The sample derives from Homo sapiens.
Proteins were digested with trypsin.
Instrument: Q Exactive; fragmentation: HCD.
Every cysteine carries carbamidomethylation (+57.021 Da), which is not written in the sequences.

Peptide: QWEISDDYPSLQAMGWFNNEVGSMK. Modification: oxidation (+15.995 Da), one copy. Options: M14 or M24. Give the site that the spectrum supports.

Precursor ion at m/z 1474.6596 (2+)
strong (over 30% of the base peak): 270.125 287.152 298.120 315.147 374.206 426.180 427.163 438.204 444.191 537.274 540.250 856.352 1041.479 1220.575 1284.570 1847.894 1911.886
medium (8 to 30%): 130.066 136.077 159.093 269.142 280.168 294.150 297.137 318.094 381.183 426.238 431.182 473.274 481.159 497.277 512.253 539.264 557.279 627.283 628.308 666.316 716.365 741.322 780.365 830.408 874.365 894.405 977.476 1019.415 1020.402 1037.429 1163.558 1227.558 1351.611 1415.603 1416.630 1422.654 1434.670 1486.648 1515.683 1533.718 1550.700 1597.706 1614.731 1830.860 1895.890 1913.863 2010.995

Ion evidence (y4 at 438.204, y5 at 537.274 and y11 at 1284.570) fits M24, not M14. So it is M24: QWEISDDYPSLQAMGWFNNEVGSM(ox)K.

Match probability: 0.99
What each peak is: 136.077 -> immonium Y; 159.093 -> immonium W; 287.152 -> a2; 294.150 -> y2; 297.137 -> b2-H2O; 298.120 -> b2-NH3; 315.147 -> b2; 318.094 -> int(SDD); 374.206 -> y4-CH4SO; 381.183 -> y3; 426.180 -> b3-H2O; 426.238 -> int(PSLQ); 427.163 -> b3-NH3; 431.182 -> int(ISDD); 438.204 -> y4; 444.191 -> b3; 473.274 -> y5-CH4SO; 481.159 -> int(SDDY); 497.277 -> int(PSLQA); 537.274 -> y5; 539.264 -> b4-H2O; 540.250 -> b4-NH3; 557.279 -> b4; 627.283 -> b5-NH3; 666.316 -> y6; 716.365 -> y7-CH4SO; 741.322 -> b6-H2O; 780.365 -> y7; 830.408 -> y8-CH4SO; 856.352 -> b7-H2O; 874.365 -> b7; 894.405 -> y8; 977.476 -> y9-CH4SO; 1019.415 -> b8-H2O; 1020.402 -> b8-NH3; 1037.429 -> b8; 1041.479 -> y9; 1163.558 -> y10-CH4SO; 1220.575 -> y11-CH4SO; 1227.558 -> y10; 1284.570 -> y11; 1351.611 -> y12-CH4SO; 1422.654 -> y13-CH4SO; 1486.648 -> y13; 1515.683 -> b13-H2O; 1847.894 -> y17-CH4SO; 1911.886 -> y17